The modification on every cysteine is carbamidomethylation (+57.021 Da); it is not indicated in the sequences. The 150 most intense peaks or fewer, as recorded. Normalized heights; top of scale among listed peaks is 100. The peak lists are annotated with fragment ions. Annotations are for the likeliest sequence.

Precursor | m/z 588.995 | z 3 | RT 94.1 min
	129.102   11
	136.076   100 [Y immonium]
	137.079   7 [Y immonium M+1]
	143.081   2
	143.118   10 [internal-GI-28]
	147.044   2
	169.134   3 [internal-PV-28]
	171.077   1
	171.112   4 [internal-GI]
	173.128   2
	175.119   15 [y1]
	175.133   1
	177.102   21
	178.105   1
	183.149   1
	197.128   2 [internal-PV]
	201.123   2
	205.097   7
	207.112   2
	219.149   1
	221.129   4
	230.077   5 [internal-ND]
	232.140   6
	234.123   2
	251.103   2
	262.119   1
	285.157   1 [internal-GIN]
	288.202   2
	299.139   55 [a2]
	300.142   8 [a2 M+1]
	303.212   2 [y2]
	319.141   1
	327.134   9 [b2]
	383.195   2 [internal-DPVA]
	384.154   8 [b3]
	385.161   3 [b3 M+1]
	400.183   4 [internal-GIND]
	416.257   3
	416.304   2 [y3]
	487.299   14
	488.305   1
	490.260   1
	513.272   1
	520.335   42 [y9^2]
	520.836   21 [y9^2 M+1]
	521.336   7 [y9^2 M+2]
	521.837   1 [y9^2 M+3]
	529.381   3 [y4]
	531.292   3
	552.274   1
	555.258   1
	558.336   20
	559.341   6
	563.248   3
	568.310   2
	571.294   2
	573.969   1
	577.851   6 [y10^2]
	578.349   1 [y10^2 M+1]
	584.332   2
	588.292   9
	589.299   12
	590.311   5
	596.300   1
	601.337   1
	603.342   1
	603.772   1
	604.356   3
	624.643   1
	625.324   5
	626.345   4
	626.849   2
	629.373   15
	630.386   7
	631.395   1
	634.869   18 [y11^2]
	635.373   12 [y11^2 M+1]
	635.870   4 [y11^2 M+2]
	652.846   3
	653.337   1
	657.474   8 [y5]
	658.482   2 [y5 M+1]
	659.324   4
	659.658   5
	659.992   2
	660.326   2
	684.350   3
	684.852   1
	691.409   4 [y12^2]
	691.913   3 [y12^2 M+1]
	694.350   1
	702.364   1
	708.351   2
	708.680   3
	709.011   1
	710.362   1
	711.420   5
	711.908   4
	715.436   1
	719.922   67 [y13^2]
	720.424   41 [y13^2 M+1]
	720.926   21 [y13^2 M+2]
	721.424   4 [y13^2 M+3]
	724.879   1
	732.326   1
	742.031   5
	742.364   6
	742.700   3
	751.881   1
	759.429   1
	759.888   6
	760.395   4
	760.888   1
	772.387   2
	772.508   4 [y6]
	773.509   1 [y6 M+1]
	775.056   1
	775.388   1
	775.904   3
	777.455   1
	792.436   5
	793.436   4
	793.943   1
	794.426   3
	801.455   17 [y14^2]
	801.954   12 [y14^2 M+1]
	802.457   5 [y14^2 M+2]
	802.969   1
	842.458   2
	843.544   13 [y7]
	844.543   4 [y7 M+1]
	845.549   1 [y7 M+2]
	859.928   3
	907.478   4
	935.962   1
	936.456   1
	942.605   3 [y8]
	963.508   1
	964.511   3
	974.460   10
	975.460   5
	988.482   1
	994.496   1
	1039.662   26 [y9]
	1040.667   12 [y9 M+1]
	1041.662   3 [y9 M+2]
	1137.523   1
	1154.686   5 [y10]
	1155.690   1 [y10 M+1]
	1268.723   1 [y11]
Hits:
* YYGINDPVADKLLKR - very strong, 99%
Elemental formula: C81H129N21O23; Intensity explained: 65%; Cleavages seen: 14 of 14; Source protein: Pre-mRNA-splicing factor RBM22 (RBM22, Q9NW64); Position in protein: 202-216; Protein's organism: Homo sapiens; Residues whose order the peaks leave open: none
Looks chimeric with: KNPDLGFSDYAAAQLR, 3+, precursor 589.30. Ions: y2 288.202, y4 487.299, y5 558.336, b5 568.310, y6 629.373, y7 792.436, b9 974.460, y9 994.496, b10 1137.523

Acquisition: The sample analysed here came from Homo sapiens. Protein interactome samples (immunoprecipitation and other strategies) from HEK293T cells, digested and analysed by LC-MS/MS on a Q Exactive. The sample: strain: HEK293T; material: cells. Peptides were generated by digestion with trypsin. Tandem mass spectra were obtained by HCD.